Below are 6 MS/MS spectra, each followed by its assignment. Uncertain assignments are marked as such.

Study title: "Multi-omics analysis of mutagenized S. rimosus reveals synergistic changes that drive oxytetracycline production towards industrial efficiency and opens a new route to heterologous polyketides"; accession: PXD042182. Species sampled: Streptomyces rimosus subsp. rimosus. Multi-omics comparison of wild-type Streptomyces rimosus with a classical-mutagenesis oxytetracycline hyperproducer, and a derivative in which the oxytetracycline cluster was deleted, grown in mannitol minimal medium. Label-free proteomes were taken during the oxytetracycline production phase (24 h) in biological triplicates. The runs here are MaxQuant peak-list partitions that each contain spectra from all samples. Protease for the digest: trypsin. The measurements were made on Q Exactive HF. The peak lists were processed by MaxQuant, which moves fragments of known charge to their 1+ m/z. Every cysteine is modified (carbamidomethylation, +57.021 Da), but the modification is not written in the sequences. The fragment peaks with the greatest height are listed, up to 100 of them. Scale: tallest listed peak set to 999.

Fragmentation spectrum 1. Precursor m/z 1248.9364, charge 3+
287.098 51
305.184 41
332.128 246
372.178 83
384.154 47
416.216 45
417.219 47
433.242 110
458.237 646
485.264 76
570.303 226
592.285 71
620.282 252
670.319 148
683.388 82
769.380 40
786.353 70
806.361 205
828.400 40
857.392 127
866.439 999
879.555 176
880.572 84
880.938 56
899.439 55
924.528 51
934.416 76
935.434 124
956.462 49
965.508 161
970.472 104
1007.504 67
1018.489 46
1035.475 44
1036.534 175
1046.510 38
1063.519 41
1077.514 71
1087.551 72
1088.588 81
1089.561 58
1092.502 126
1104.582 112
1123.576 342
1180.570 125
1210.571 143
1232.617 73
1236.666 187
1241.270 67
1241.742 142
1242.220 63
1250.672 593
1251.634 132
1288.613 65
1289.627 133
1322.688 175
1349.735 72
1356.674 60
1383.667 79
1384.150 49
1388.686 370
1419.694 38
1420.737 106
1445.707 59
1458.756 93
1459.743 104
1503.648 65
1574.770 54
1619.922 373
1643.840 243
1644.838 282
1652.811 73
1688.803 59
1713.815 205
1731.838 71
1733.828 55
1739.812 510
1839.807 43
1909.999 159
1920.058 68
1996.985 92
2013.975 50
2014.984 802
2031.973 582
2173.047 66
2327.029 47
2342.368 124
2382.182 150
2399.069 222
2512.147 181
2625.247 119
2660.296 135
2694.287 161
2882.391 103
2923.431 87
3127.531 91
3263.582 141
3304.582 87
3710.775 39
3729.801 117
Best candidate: DGNPVHWQTGPVVWGTPGTN[Deamidated]GQHAYYQLLHQGTK (0.65) or DGNPVHWQTGPVVWGTPGTNGQHAYYQ[Deamidated]LLHQGTK (0.25)
Positional isomers that this scan does not fully resolve.
Neutral mass: 3743.787 Da
Explained peaks for the leading candidate: 287.098 -> b3; 305.184 -> y3; 384.154 -> b4; 416.216 -> y4-NH3; 433.242 -> y4; 570.303 -> y5; 592.285 -> a6; 620.282 -> b6; 683.388 -> y6; 806.361 -> b7; 924.528 -> y8; 934.416 -> b8; 1007.504 -> y18²⁺; 1035.475 -> b9; 1077.514 -> y20-H2O²⁺; 1092.502 -> b10; 1250.672 -> y10; 1288.613 -> b12; 1458.756 -> y12; 1643.840 -> y14; 1644.838 -> y14 13C; 1713.815 -> b16-H2O; 1731.838 -> b16; 1996.985 -> y18-NH3; 2013.975 -> y18

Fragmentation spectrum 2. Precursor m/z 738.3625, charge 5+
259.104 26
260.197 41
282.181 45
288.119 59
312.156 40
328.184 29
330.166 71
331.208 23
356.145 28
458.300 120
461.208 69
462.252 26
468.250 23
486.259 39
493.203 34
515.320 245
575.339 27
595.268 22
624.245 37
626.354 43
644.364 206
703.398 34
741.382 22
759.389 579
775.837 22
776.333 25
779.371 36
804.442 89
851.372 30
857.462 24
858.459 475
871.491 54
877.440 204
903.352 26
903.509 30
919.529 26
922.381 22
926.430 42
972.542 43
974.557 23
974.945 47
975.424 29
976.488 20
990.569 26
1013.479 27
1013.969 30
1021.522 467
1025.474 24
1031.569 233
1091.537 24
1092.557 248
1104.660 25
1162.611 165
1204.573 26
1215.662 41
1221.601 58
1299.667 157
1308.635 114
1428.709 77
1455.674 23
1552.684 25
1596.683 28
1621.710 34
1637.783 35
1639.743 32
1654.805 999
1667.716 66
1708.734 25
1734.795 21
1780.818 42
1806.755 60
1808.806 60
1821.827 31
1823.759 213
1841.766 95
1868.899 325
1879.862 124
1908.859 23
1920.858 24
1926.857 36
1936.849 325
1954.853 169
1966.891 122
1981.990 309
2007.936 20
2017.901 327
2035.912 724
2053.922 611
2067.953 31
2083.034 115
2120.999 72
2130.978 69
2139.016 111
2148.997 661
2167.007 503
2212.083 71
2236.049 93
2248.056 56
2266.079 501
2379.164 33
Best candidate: VLDSAIANAAHNYDHTDASSLVISEAYVDEGPTLK isolated at M+1 (0.99)
Elemental formula: C160H248N42O58 | Calculated monoisotopic mass: 3685.7748 Da | Neutral mass: 3686.776 Da (M+1 peak)
Explained peaks: 260.197 -> y2; 288.119 -> internal TDA; 312.156 -> internal ISE-H2O; 328.184 -> b3; 330.166 -> internal ISE; 458.300 -> y4; 468.250 -> b5-H2O; 486.259 -> b5; 515.320 -> y5; 626.354 -> y6-H2O; 644.364 -> y6; 741.382 -> y7-H2O; 759.389 -> y7; 858.459 -> y8; 974.945 -> b19-H2O²⁺; 1021.522 -> y9; 1091.537 -> y31³⁺; 1092.557 -> y10; 1204.573 -> y11-NH3; 1221.601 -> y11; 1308.635 -> y12; 1879.862 -> b18; 1966.891 -> b19; 2035.912 -> b20-H2O; 2053.922 -> b20; 2139.016 -> a21; 2148.997 -> b21-H2O; 2167.007 -> b21; 2248.056 -> b22-H2O; 2266.079 -> b22; 2379.164 -> b23

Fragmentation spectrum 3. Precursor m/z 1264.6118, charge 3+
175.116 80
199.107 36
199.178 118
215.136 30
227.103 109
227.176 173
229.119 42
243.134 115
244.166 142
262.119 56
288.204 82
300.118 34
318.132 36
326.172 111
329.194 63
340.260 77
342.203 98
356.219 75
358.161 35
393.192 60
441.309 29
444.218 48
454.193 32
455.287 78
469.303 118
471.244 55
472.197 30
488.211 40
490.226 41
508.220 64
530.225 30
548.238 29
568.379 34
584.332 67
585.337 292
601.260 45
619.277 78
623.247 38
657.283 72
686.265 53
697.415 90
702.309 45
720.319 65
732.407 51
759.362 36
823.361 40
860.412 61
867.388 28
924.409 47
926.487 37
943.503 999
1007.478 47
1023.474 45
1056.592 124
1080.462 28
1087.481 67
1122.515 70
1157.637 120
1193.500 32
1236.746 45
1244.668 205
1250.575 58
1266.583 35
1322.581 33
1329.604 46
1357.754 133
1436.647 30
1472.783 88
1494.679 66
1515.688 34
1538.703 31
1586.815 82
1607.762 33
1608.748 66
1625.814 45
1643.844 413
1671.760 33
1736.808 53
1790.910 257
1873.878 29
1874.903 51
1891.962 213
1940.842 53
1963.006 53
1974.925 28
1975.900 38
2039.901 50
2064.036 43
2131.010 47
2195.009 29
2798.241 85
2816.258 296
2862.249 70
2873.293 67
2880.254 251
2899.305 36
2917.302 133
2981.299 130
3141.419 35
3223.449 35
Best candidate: IILEVEITPTGGEEDGVTHEINDELYTTVDDAM[Oxidation]R isolated at M+1 (0.90)
Elemental formula: C161H256N40O63S | Calculated monoisotopic mass: 3789.7779 Da | Neutral mass: 3790.814 Da (M+1 peak)
Explained peaks: 175.116 -> y1; 199.178 -> a2; 227.176 -> b2; 329.194 -> y3-CH4SO; 340.260 -> b3; 393.192 -> y3; 441.309 -> a4; 444.218 -> y4-CH4SO; 454.193 -> y8-NH3²⁺; 469.303 -> b4; 508.220 -> y4; 568.379 -> b5; 623.247 -> y5; 697.415 -> b6; 759.362 -> y7-CH4SO; 823.361 -> y7; 860.412 -> y8-CH4SO; 924.409 -> y8; 1023.474 -> y9-CH4SO; 1087.481 -> y9; 1329.604 -> y11; 1494.679 -> y13-CH4SO; 1538.703 -> y28-H2O²⁺; 1607.762 -> y14-CH4SO; 1671.760 -> y14; 1736.808 -> y15-CH4SO; 2131.010 -> y19-CH4SO; 2195.009 -> y19; 2816.258 -> y26-CH4SO; 2862.249 -> y26-H2O; 2880.254 -> y26; 2917.302 -> y27-CH4SO; 2981.299 -> y27; 3223.449 -> y29

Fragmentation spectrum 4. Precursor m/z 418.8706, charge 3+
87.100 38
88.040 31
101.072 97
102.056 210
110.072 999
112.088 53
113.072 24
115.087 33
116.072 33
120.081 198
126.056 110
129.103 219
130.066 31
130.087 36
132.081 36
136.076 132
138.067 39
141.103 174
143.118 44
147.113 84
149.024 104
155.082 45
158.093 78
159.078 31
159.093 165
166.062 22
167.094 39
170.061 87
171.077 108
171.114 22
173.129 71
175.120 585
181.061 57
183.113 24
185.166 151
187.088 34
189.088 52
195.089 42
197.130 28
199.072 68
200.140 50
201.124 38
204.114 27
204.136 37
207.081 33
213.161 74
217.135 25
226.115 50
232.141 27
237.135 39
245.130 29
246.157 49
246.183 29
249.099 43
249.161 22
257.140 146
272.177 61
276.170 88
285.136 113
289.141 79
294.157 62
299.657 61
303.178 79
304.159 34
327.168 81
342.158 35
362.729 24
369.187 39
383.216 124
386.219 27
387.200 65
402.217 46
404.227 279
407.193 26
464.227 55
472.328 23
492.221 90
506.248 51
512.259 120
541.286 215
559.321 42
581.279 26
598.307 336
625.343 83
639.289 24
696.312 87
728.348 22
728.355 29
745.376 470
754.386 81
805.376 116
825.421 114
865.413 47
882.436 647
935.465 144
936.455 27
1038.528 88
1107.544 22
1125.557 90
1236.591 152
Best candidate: ESGVHFGHQTR (0.99)
Elemental formula: C53H79N19O17 | Calculated monoisotopic mass: 1253.5901 Da | Error: -0.1 ppm | Neutral mass: 1253.590 Da
Explained peaks: 101.072 -> Imm-Q; 102.056 -> a1; 110.072 -> Imm-H; 112.088 -> Imm-R-NH3; 120.081 -> Imm-F; 158.093 -> y1-NH3; 167.094 -> internal GH-CO; 175.120 -> y1; 189.088 -> a2; 195.089 -> internal GH; 199.072 -> b2-H2O; 237.135 -> internal VH; 257.140 -> internal HF-CO; 276.170 -> y2; 285.136 -> internal HF; 294.157 -> internal GVH; 299.657 -> y5²⁺; 342.158 -> internal HFG; 386.219 -> y3-H2O; 387.200 -> y3-NH3; 404.227 -> y3; 492.221 -> b5-H2O; 541.286 -> y4; 581.279 -> y5-NH3; 598.307 -> y5; 639.289 -> b6-H2O; 696.312 -> b7-H2O; 728.348 -> y6-NH3; 745.376 -> y6; 865.413 -> y7-NH3; 882.436 -> y7; 1038.528 -> y9; 1107.544 -> y10-H2O; 1125.557 -> y10

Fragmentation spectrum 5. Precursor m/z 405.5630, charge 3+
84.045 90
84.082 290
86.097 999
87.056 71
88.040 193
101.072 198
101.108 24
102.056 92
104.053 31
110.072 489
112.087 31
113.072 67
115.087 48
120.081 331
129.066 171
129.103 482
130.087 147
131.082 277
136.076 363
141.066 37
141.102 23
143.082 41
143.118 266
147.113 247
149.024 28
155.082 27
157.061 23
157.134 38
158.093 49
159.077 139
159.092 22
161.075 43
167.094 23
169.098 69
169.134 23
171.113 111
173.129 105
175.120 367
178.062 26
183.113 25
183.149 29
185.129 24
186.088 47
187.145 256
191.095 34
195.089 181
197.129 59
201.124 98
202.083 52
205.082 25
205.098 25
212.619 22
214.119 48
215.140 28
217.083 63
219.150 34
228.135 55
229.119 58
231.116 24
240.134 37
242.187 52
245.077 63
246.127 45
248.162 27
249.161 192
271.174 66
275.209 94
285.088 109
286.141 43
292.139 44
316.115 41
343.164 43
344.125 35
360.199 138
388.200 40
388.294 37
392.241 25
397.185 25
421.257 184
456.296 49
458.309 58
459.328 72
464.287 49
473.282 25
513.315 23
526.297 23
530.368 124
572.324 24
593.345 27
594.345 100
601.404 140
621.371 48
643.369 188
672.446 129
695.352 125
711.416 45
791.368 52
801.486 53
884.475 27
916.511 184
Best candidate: AGGLDEAAAALKK (0.99)
Elemental formula: C52H91N15O18 | Calculated monoisotopic mass: 1213.6667 Da | Error: +0.4 ppm | Neutral mass: 1213.667 Da
Explained peaks: 84.045 -> Imm-E-H2O; 84.082 -> Imm-K-NH3; 86.097 -> Imm-L/I; 88.040 -> Imm-D; 101.072 -> a2; 101.108 -> Imm-K; 102.056 -> Imm-E; 129.066 -> b2; 129.103 -> y1-H2O; 130.087 -> y1-NH3; 147.113 -> y1; 158.093 -> a3; 186.088 -> b3; 214.119 -> internal AAA; 228.135 -> internal GGL; 275.209 -> y2; 286.141 -> internal GLD; 316.115 -> internal DEA; 343.164 -> internal GGLD; 388.294 -> y3; 392.241 -> y8-H2O²⁺; 459.328 -> y4; 530.368 -> y5; 572.324 -> y12²⁺; 601.404 -> y6; 672.446 -> y7; 801.486 -> y8; 916.511 -> y9

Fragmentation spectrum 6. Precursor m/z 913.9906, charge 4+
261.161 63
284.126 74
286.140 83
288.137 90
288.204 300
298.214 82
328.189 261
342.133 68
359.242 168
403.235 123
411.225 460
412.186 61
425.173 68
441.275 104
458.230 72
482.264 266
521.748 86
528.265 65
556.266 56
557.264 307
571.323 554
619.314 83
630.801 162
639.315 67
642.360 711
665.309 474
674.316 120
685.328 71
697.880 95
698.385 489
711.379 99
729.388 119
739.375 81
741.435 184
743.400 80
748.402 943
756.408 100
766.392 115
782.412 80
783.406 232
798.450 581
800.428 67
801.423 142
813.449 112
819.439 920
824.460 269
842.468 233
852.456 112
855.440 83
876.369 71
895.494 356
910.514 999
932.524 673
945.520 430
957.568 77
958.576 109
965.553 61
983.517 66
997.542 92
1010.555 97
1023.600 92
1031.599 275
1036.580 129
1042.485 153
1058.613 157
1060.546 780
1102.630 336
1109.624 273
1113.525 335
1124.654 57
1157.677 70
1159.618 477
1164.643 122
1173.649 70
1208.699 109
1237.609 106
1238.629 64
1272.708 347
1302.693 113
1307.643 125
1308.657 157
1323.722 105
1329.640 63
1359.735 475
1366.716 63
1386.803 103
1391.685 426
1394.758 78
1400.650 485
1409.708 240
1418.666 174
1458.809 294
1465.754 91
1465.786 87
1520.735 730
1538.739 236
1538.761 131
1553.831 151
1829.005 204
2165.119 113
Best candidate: APDPSSNPYLAFSALLLAGLDGVKNKIEPAEPIDK isolated at M+2 (0.60)
Neutral mass: 3651.933 Da (M+2 peak)
Explained peaks: 284.126 -> b3; 1042.485 -> b10; 1113.525 -> b11; 1400.650 -> b14-H2O; 1418.666 -> b14